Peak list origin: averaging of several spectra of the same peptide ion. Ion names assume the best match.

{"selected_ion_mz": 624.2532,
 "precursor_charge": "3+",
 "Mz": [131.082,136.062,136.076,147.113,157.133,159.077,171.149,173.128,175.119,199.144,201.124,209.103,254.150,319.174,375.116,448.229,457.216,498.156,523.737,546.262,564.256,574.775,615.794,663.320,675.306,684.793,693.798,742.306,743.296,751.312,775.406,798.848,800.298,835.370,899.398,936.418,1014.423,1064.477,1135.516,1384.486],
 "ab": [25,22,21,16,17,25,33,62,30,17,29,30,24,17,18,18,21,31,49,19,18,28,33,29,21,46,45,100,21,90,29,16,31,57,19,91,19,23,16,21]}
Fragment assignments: a2 = 131.082; b2 = 159.077; y1 = 175.119; b3-H2O = 254.150; y3 = 319.174; int. DGSD = 375.116; y6-H3PO4 = 546.262; y11-H3PO4^2 = 564.256; y7-H3PO4 = 675.306; y14-H3PO4^2 = 693.798; y15-H3PO4^2 = 751.312; y15^2 = 800.298; y9-H3PO4 = 899.398; y10-H3PO4 = 1014.423
Suggested sequence: ASIDGSDLDSHEAS[+79.9663]SGSR
How sure: 50%
Lower-ranked matches: ASIDGSDLDSHEASS[+79.9663]GSR, probability 45%
Localization is not certain.
Protein: Protein TraG (traG, P33790)
Protein's organism: Escherichia coli

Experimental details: Organism(s): Escherichia coli. Fragmented by HCD.